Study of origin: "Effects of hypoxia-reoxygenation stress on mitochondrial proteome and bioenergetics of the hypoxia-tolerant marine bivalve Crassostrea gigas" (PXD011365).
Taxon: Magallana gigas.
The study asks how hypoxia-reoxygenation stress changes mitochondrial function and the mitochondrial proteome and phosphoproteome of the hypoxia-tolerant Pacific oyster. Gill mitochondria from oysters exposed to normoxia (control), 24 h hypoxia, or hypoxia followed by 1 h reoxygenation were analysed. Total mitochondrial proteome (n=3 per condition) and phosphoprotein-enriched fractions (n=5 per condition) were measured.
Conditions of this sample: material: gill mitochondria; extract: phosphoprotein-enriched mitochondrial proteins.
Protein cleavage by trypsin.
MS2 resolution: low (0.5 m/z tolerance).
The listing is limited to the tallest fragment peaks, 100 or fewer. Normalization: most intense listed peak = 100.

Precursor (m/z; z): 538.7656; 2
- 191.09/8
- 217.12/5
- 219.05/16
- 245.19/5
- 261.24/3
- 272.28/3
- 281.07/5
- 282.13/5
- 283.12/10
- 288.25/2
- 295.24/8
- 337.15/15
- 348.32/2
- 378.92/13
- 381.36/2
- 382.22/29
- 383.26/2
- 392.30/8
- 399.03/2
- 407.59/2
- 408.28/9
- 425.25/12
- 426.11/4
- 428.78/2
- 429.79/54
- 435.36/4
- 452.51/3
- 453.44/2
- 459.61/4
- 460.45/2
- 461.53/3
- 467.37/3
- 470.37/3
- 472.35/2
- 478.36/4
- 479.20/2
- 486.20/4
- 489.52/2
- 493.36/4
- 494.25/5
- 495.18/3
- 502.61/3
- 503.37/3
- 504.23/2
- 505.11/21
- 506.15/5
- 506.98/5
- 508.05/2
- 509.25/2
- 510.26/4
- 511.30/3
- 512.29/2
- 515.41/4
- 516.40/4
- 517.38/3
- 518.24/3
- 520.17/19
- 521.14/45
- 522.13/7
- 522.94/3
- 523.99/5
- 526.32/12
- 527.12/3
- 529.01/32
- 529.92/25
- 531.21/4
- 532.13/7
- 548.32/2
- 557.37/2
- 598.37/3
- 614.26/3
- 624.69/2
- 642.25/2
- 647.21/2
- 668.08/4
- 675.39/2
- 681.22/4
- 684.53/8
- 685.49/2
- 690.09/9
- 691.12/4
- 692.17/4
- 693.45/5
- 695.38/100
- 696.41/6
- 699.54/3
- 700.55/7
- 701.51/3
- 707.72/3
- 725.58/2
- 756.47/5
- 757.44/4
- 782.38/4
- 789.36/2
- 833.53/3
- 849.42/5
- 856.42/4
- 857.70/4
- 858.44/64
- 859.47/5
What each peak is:
  288.25 y2+
  435.36 y3+
  598.37 y4+
  695.38 y5+
  858.44 y6+
  429.79 y6++
  219.05 b2+
  382.22 b3+
  642.25 b5+
  789.36 b6+
  191.09 a2+
  383.26 b3+ isotope
  696.41 y5+ isotope
  859.47 y6+ isotope
Leading candidate: SMYPYFLR (85%); alternatively M(ox)FSFLYPR (10%)
More than one peptide fits the precursor and some of the fragments.
Molecular formula: C52H73N11O12S
Measured neutral mass: 1075.517 Da